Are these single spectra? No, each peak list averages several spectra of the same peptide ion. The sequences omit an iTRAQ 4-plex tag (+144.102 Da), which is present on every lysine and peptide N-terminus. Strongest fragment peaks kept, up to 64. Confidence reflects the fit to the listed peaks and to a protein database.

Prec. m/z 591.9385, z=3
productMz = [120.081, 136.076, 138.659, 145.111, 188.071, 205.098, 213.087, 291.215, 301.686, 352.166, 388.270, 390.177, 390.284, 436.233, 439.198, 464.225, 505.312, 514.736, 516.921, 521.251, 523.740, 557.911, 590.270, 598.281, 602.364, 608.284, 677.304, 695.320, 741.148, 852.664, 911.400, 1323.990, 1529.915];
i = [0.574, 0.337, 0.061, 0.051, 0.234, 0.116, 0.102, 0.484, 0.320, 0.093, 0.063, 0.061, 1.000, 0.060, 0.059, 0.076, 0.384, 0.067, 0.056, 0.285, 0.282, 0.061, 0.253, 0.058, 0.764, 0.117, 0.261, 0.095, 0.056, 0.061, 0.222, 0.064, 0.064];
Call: TSMGSSFS[+79.9663]YPDVK, fair; alternatively TSMGSS[+79.9663]FSYPDVK, speculative; alternatively TSMGSSFSY[+79.9663]PDVK, speculative
Protein match: Keratinocyte differentiation factor 1 (Kdf1, A2A9F4)
Location: 153-165
Peak annotations for the leading candidate: y1 291.215; y2 390.284; y3 505.312; y4 602.364; y4++ 301.686; b3 464.225; b4 521.251; b5 608.284; b6 695.320; b5-H2O 590.270; b6-H2O 677.304; b8-H3PO4 911.400; a3 436.233; int(PD) 213.087; F immonium 120.081; Y immonium 136.076; cleaved tag 145.111

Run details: In terms of species, the sample is from Mus musculus. Fragmentation by HCD.